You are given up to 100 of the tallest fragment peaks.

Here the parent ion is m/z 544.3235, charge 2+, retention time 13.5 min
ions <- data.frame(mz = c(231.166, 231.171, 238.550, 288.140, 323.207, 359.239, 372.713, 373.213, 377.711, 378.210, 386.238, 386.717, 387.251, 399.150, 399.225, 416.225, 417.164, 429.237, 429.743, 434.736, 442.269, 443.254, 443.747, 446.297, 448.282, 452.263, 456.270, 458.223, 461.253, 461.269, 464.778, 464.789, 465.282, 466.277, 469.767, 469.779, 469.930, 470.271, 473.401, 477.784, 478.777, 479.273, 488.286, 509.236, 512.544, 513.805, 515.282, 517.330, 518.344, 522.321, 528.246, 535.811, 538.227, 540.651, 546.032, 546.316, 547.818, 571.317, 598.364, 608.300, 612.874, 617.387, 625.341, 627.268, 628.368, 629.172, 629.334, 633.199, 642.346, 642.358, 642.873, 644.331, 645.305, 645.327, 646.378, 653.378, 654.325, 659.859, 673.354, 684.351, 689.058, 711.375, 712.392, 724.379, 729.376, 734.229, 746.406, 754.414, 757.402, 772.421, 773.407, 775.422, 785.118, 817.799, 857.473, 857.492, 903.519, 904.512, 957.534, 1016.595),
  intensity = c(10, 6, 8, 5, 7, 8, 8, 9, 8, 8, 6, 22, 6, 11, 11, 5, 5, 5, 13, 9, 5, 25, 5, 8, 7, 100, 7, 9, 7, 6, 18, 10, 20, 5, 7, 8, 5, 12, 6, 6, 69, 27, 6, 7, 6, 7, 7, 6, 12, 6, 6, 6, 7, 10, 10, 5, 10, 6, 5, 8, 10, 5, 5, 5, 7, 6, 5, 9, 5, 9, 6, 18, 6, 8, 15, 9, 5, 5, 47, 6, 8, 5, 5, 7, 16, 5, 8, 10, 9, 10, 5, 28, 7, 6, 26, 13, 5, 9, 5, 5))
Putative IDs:
  AIKEEASKVL (very high)
PTMs: none
Chemical formula: C48H86N12O16
Calculated monoisotopic mass: 1086.6285 Da
Precursor mass error: +3.6 ppm
Cleavages seen: 9 of 9
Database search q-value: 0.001
Protein's organism: Mus musculus
Residues the ladder does not order: none
Marked peaks:
| m/z | ion |
|---|---|
| 452.263 | y8++ |
| 478.777 | b9++ |
| 775.422 | y7 |
| 857.473 | b8 |
| 443.254 | y8-H2O++ |
| 729.376 | b7 |
| 646.378 | y6 |
| 757.402 | y7-H2O |
| 458.223 | KEEA internal |
| 446.297 | y4 |
| 469.767 | b9-H2O++ |
| 628.368 | y6-H2O |
| 517.330 | y5 |
| 231.171 | y2 |
| 571.317 | b5 |
| 386.238 | ASKV internal |
| 535.811 | precursor-NH3++ |
| 417.164 | EEAS internal |
| 711.375 | b7-H2O |
| 642.346 | b6 |
| 429.237 | b8++ |
| 442.269 | b4 |
| 903.519 | y8 |
| 1016.595 | y9 |
| 443.747 | y8-NH3++ |

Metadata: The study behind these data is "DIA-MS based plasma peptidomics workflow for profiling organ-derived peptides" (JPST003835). In terms of species, the sample is from Mus musculus. Recorded for this sample: material: muscle; extract: endogenous peptide extract. Which protease was used? None; the peptides were measured undigested. Measurements were performed with timsTOF HT as the instrument.